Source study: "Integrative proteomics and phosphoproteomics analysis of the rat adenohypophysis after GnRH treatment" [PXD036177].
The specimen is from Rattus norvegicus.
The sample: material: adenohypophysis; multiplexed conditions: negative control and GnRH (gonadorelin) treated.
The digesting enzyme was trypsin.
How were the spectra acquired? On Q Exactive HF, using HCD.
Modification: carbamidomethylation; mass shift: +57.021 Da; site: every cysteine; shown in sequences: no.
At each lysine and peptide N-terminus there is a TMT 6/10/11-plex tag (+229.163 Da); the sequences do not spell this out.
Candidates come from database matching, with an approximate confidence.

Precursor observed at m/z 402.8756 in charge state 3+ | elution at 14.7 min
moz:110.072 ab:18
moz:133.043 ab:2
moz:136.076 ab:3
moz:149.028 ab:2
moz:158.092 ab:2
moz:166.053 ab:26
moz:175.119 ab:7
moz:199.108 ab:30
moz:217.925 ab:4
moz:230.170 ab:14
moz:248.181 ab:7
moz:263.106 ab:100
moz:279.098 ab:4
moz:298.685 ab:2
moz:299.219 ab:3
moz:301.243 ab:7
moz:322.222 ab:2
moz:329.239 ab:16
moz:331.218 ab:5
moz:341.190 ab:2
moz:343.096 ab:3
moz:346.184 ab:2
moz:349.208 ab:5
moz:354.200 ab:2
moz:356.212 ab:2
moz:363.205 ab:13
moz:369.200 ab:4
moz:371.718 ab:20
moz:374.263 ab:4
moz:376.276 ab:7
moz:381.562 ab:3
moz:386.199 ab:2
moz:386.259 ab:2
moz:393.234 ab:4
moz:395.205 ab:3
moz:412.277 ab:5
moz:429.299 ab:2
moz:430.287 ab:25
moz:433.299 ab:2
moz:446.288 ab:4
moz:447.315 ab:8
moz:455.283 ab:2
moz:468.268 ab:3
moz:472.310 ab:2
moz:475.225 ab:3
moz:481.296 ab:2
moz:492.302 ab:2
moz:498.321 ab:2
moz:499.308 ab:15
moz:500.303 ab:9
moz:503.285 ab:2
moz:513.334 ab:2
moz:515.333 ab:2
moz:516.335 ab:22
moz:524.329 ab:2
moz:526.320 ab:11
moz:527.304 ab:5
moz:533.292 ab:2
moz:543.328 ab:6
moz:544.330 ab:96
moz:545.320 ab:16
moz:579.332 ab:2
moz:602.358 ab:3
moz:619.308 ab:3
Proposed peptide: AASCLEGNR [90%]
PTMs: only the fixed ones
Formula: C45[13C]4H84N15[15N]O17S
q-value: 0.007
Observed mass: 1205.605 Da
Residues whose order the peaks leave open: A1-C4, G7-N8
Marked peaks: {"whole tag": 230.17, "y1": 175.12, "y4": 475.23, "b4": 619.31, "y3": 346.18, "C(cam) immonium": 133.04, "y1-NH3": 158.09}